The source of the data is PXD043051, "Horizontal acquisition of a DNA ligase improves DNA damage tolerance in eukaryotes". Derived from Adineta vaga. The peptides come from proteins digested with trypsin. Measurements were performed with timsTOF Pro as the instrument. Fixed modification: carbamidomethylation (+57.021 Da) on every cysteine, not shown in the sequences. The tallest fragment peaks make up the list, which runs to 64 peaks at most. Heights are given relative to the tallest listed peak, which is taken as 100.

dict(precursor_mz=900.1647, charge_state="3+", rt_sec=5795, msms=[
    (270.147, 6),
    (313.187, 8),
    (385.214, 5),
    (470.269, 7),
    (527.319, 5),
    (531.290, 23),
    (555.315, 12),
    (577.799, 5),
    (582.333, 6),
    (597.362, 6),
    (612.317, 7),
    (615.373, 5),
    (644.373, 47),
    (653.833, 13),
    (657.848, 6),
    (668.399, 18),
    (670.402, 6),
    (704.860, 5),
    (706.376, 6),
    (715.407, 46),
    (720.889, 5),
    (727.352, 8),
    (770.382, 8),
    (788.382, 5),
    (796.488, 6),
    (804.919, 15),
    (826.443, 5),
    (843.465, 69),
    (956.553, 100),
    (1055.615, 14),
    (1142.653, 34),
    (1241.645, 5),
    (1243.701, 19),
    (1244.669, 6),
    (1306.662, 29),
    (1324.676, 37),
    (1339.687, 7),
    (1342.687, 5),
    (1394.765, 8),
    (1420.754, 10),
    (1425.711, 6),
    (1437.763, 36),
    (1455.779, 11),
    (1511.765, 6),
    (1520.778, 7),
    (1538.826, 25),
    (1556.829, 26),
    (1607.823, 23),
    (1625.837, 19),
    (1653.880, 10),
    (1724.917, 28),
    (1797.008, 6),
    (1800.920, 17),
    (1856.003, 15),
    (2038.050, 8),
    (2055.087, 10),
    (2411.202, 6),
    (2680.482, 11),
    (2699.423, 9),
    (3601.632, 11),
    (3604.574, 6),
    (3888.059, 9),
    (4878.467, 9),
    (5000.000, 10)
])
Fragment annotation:
531.290 y4
644.373 y5 +I
715.407 y6 +A
313.187 b3 +LAQ
555.315 b5 +EI
668.399 b6 +L
796.488 b7 +K
577.799 b10++ +DEN
1241.645 b11 +S
1342.687 b12 +T
1455.779 b13 +L
1556.829 b14 +T
1856.003 b17 +SVL
670.402 y12-NH3++
612.317 b11-H2O++
1324.676 b12-H2O
1437.763 b13-H2O
1538.826 b14-H2O
1625.837 b15-H2O
1724.917 b16-H2O
527.319 a5
Candidate: LAQEILKDENSTLTSVLKAIDQLR (prob. 90%)
Intensity explained: 40%
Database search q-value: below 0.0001